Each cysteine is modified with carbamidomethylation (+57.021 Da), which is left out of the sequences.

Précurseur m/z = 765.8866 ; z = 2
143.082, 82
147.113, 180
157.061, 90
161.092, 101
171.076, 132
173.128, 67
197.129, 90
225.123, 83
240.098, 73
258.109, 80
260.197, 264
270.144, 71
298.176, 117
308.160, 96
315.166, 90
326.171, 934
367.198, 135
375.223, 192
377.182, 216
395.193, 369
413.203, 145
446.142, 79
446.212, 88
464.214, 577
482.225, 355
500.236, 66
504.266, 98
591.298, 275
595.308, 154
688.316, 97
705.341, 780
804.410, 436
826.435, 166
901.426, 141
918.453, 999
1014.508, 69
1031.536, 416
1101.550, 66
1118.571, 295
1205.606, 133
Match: (pyro)-QLTSSLNVNSEDLK (0.99)
Mods: cyclisation to pyroglutamate on the N-terminus | Molecular formula: C64H107N17O26 | Matched intensity: 80% | Cleavages seen: 12 of 13 | From protein: Serpin domain-containing protein (PSYICH_LOCUS5974, A0A9P0CSX8) | Location: 95-108 | Taxon: Psylliodes chrysocephalus | Residues whose order the peaks leave open: Q1-L2
Assigned peaks: y1 +K 147.113, y2 +L 260.197, y3 +D 375.223, y4 +E 504.266, y5 +S 591.298, y6 +N 705.341, y7 +V 804.410, y8 +N 918.453, y9 +L 1031.536, y10 +S 1118.571, y11 +S 1205.606, b2 +(pyro)-QL 225.123, b3 +T 326.171, b4 +S 413.203, b5 +S 500.236, b8 +LNV 826.435, y6-NH3 688.316, y8-NH3 901.426, y9-NH3 1014.508, y10-NH3 1101.550, b3-H2O 308.160, b4-H2O 395.193, b5-H2O 482.225, b6-H2O 595.308, a2 197.129, a3 298.176, internal SLN 315.166

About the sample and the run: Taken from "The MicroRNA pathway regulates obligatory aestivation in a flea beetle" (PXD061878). Source species: Psylliodes chrysocephalus. The sample: material: whole body, adult females (pool of 4). The proteins had been digested by trypsin. How were the spectra acquired? On Q Exactive, using HCD.